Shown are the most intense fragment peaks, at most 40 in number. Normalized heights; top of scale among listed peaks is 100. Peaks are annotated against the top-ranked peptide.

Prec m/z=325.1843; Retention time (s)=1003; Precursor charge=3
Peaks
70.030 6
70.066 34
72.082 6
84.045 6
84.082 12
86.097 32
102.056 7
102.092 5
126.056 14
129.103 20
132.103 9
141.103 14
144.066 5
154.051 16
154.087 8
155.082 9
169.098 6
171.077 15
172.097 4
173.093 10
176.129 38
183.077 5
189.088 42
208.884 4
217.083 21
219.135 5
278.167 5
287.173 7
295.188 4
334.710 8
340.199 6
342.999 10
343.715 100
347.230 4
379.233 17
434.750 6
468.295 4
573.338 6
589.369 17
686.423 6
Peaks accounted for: 343.715 is y7++, 189.088 is a2, 70.066 is P immonium, 86.097 is L/I immonium, 217.083 is b2, 379.233 is y8++, 589.369 is y6, 141.103 is int(AP-CO), 84.082 is K-NH3 immonium, 155.082 is int(PG), 132.103 is y1, 334.710 is y7-H2O++, 102.056 is E immonium, 434.750 is y9-H2O++, 169.098 is int(AP), 340.199 is int(PGGK), 686.423 is y7, 84.045 is E-H2O immonium, 219.135 is y2, 347.230 is y3, 295.188 is y6++, 468.295 is int(PGGKK)
Call: SEAPGGKKSL [almost certain]
Modifications: none | Molecular formula: C41H72N12O15 | Explained intensity: 67% | Bond coverage: 6 of 9 | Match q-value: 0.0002 | Protein match: Genetic suppressor element 1 (GSE1, Q14687) | Protein positions: 977-986 | Measured neutral mass: 972.531 Da

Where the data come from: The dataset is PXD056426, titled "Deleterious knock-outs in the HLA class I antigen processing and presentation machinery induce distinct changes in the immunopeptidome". Organism of origin: Homo sapiens. Conditions of this sample: strain: HAP1; material: cultured cells; extract: HLA class I immunopeptides (W6/32 immunoprecipitation). The samples were not digested with a protease. Instrument used: Q Exactive HF. Fragmentation used: HCD.